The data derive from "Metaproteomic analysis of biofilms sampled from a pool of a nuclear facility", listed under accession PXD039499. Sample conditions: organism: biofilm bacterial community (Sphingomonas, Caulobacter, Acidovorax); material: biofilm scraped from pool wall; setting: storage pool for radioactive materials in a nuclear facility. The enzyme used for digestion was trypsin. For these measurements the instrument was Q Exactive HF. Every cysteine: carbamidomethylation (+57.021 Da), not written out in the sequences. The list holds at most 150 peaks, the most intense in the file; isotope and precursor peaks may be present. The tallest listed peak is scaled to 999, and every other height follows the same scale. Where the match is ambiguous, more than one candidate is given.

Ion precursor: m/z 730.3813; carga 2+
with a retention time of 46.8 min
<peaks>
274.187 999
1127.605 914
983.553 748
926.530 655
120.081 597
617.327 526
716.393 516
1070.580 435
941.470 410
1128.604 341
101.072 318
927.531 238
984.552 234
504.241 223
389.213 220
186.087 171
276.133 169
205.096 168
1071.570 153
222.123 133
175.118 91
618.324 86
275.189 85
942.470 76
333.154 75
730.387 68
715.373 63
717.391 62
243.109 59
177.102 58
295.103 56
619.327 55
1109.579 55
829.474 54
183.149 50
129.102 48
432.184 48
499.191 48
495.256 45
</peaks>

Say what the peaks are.
274.187 is y2; 1127.605 is y11; 983.553 is y9; 926.530 is y8; 120.081 is immonium F; 617.327 is y5; 716.393 is y6; 1070.580 is y10; 1128.604 is y11 isotope; 101.072 is immonium Q; 927.531 is y8 isotope; 984.552 is y9 isotope; 504.241 is y4; 389.213 is y3; 186.087 is int GQ; 205.096 is b2; 175.118 is y1; 618.324 is y5 isotope; 275.189 is y2 isotope; 333.154 is b3; 717.391 is y6 isotope; 243.109 is int GQG; 177.102 is a2; 619.327 is y5 2nd isotope; 1109.579 is y11-H2O; 829.474 is y7

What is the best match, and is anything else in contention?
FGQGSGPIVLDDVR (confidence 99%)

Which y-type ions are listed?
y1, y2, y3, y4, y5, y6, y7, y8, y9, y10 and y11.

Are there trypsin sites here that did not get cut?
Zero.